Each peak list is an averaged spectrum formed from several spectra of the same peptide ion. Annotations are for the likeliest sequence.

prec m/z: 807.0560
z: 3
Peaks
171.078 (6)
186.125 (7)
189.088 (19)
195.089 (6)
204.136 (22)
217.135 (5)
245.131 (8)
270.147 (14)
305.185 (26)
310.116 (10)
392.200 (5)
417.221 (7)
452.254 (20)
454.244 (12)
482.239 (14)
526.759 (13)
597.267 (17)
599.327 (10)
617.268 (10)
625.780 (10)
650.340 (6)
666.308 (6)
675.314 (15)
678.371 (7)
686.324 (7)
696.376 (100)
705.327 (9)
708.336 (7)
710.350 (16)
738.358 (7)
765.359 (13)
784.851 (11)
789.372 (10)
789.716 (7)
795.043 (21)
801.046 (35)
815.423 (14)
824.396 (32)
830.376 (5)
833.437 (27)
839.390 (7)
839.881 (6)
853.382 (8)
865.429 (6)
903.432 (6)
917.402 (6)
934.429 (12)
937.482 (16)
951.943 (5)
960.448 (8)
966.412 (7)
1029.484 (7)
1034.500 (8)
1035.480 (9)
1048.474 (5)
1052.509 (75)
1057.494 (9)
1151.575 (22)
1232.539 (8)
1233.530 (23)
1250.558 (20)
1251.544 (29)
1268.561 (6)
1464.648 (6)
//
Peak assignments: y2 (204.136), y3 (305.185), y4 (452.254), y5 (599.327), y6 (696.376), y7 (833.437), y7²⁺ (417.221), b2 (189.088), b5 (482.239), b6 (597.267), b7 (710.350), b8 (824.396), b9 (937.482), b10 (1052.509), b10²⁺ (526.759), b11 (1151.575), y2-H2O (186.125), y6-H2O (678.371), y7-H2O (815.423), y18-NH3²⁺ (1029.484), b2-H2O (171.078), b3-H2O (270.147), b10-H2O (1034.500), b10-NH3 (1035.480), a5 (454.244), int(GH) (195.089), int(PF-CO) (217.135), int(PF) (245.131), int(GHD) (310.116), int(PFF) (392.200)
Putative peptide: STVGHDLNLDVCSKC[Methyl]HPFFTGK 0.99
PTMs: methylation on C15
Calculated mass: 2418.1460 Da
Backbone bonds with an ion: 14 of 21
From protein: Large ribosomal subunit protein bL31 (rpmE, P0A7M9)
Taxon: Escherichia coli

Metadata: The sample comes from Escherichia coli. The technique used to fragment the peptides was HCD.